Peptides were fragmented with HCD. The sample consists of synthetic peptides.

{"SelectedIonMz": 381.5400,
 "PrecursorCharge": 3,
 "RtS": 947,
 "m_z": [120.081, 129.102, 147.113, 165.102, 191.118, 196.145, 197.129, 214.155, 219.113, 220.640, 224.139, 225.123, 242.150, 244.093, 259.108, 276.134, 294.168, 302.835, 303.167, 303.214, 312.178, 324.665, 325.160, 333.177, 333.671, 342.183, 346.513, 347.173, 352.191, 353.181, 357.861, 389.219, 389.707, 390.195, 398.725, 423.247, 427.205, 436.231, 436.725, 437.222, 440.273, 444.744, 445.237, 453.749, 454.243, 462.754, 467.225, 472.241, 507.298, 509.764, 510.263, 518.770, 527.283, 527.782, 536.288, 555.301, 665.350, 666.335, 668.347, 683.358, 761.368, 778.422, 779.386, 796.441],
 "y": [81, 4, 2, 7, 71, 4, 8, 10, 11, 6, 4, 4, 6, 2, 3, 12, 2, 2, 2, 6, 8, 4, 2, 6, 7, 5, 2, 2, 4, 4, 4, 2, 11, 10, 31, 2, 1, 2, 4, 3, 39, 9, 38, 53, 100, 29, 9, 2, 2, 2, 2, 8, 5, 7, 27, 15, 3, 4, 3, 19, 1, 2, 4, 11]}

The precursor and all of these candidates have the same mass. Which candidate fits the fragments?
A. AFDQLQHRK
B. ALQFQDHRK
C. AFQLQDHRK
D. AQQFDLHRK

Option C.

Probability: 0.99
Peak annotations:
m/z 454.243: y7-NH3++
m/z 120.081: imm(F)
m/z 191.118: a2+
m/z 453.749: y7-H2O++
m/z 440.273: y3+
m/z 398.725: y6++
m/z 462.754: y7++
m/z 536.288: y8++
m/z 683.358: y5+
m/z 555.301: y4+
m/z 276.134: int. FQ
m/z 796.441: y6+
m/z 219.113: b2+
m/z 214.155: int. QL-CO
m/z 333.671: y5-NH3++
m/z 527.782: y8-H2O++ isotope
m/z 220.640: y3++
m/z 333.177: y5-H2O++
m/z 303.214: y2+
m/z 242.150: int. QL
m/z 527.283: y8-H2O++
m/z 342.183: y5++
m/z 129.102: y1-H2O+
m/z 357.861: y8+++
m/z 666.335: y5-NH3+
m/z 665.350: y5-H2O+
m/z 347.173: b3+
m/z 147.113: y1+
m/z 389.219: int. FQL
m/z 244.093: int. QD
m/z 423.247: y3-NH3+
m/z 294.168: int. HR